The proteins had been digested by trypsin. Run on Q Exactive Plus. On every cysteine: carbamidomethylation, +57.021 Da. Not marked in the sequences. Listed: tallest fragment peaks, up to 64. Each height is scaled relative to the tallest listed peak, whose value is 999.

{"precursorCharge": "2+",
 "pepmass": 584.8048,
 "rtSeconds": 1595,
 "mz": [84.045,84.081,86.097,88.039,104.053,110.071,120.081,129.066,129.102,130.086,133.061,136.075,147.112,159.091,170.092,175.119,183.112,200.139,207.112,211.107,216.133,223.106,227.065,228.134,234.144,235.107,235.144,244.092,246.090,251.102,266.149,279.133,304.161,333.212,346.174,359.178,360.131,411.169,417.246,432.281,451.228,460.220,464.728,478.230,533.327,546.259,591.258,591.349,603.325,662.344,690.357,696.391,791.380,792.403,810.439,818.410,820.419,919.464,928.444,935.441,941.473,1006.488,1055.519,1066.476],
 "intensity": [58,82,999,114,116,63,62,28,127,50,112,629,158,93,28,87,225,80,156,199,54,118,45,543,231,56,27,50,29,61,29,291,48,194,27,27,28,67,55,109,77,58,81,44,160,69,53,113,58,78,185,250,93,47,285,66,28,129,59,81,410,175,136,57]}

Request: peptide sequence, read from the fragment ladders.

The uncharged mass of the precursor at m/z 584.8048 (2+) is 1167.595 Da.

With water plus a proton (19.018) as the starting point, the y ladder from the C-terminus reads:
y1 147.112: +128.094 = K
y2 234.144: +87.032 = S
y3 333.212: +99.068 = V
y4 432.281: +99.069 = V
y5 533.327: +101.046 = T
y6 696.391: +163.064 = Y
y7 810.439: +114.048 = N
y8 941.473: +131.034 = M
y9 1055.519: +114.046 = N
What remains between the final y ion and the whole peptide (MH+)? 113.08 = L/I

We match the spectrum to LNMNYTVVSK, calculated mass 1167.596 Da. The ladders do not distinguish L from I.

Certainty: 99%
Peak assignments: 86.097 [immonium L/I], 136.075 [immonium Y], 228.134 [b2], 941.473 [y8], 810.439 [y7], 696.391 [y6], 234.144 [y2], 211.107 [b2-NH3], 333.212 [y3], 533.327 [y5], 147.112 [y1], 1055.519 [y9], 129.102 [y1-H2O], 104.053 [immonium M], 432.281 [y4], 84.081 [immonium K-NH3], 200.139 [a2], 216.133 [y2-H2O], 130.086 [y1-NH3], 478.230 [internal NYTV], 246.090 [internal NM], 360.131 [internal NMN]
Likely also present: YSTQSWIER [z=2] - 175.119 [y1], 251.102 [b2], 304.161 [y2], 417.246 [y3], 603.325 [y4], 690.357 [y5], 818.410 [y6], 919.464 [y7], 1006.488 [y8]